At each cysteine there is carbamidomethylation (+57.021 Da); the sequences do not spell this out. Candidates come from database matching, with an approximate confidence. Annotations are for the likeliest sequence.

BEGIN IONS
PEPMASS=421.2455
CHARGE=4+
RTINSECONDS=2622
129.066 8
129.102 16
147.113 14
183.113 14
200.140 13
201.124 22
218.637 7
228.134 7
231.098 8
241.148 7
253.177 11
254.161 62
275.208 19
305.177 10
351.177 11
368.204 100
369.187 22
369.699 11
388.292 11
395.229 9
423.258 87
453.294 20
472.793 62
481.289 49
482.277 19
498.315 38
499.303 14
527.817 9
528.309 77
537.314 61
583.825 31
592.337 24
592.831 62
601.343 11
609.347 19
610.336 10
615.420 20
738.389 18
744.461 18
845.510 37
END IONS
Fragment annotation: y1 +K = 147.113, y2 +K = 275.208, y3 +I = 388.292, y5 +NL = 615.420, y6 +E = 744.461, y7 +T = 845.510, y7 2+ = 423.258, y8 2+ +V = 472.793, y9 2+ +Q[Deamidated] = 537.314, y10 2+ +Q = 601.343, b2 +RP = 254.161, b3 +N = 368.204, b4 +L = 481.289, b4 2+ = 241.148, b5 +Q = 609.347, b5 2+ = 305.177, b6 +Q[Deamidated] = 738.389, b6 2+ = 369.699, y1-H2O = 129.102, y9-H2O 2+ = 528.309, y10-H2O 2+ = 592.337, y10-NH3 2+ = 592.831, b3-NH3 = 351.177, a4 = 453.294, VT-H2O internal = 183.113, NL-CO internal = 200.140, VT internal = 201.124, NL internal = 228.134, TE internal = 231.098
Proposed peptides:
1. RPNLQQ[Deamidated]VTENLIKK (99%)
Mods: deamidation on Q6 | Calculated mass: 1680.9523 Da | Protein: BMP/retinoic acid-inducible neural-specific protein 2 (BRINP2, Q9C0B6) | Protein's organism: Homo sapiens | Order not shown by the fragments: R1-P2, N10-L11

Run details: Source species: Homo sapiens. Proteins were cut into peptides with trypsin. Fragmentation type: HCD.